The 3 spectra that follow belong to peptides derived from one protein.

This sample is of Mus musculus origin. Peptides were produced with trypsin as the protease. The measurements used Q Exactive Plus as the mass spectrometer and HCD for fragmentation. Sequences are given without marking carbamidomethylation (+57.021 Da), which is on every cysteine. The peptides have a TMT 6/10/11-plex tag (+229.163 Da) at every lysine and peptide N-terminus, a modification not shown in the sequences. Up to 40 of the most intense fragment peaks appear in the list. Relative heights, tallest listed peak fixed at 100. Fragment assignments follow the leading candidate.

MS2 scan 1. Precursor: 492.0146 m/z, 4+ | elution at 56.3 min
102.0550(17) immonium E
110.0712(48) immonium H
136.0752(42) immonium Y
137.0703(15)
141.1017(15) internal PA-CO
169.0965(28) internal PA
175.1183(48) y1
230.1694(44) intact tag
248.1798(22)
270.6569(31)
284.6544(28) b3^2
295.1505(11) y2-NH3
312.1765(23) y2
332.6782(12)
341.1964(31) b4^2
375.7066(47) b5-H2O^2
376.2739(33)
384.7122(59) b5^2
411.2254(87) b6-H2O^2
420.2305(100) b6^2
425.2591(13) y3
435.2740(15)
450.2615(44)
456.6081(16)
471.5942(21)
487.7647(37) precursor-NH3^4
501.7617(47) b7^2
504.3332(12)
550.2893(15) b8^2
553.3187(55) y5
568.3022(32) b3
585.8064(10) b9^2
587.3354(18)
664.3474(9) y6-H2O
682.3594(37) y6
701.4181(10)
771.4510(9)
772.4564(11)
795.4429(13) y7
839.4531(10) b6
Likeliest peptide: NSHLSAYPALEGALHR
Confidence in the match: near certain, 99%
Competing matches: nothing close

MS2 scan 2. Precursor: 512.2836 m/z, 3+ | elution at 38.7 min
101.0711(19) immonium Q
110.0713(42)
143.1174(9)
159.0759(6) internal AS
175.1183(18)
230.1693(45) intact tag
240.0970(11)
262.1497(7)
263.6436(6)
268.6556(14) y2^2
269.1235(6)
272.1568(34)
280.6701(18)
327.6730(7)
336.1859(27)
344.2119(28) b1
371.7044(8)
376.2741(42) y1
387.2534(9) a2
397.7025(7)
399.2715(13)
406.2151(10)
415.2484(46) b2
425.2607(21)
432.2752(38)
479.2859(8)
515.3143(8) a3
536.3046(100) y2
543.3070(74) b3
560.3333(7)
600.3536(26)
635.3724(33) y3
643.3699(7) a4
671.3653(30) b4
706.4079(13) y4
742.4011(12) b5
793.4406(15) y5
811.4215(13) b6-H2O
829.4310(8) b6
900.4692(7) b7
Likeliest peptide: NAQQASAVCK
Confidence in the match: near certain, 99%
Competing matches: nothing close

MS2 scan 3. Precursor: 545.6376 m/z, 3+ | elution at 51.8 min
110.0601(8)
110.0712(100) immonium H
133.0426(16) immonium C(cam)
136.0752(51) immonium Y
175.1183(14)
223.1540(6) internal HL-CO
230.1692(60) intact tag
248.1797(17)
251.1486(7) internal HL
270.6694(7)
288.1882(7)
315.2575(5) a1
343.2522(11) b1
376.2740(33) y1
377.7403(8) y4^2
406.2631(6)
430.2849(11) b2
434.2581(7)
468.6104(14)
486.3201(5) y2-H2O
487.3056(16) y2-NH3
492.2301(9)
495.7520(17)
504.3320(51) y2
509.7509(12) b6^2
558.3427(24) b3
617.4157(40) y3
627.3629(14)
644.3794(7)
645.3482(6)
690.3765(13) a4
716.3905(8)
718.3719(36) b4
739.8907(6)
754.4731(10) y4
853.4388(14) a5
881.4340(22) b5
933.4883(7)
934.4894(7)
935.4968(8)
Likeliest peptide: LSQCYHLQK
Confidence in the match: near certain, 99%
Competing matches: nothing close

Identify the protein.
T-cell surface glycoprotein CD5 (Cd5, P13379).

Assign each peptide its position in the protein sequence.
NAQQASAVCK (72-81), LSQCYHLQK (346-354), NSHLSAYPALEGALHR (458-473).

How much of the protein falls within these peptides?
35 of 494 amino acid residues (7%).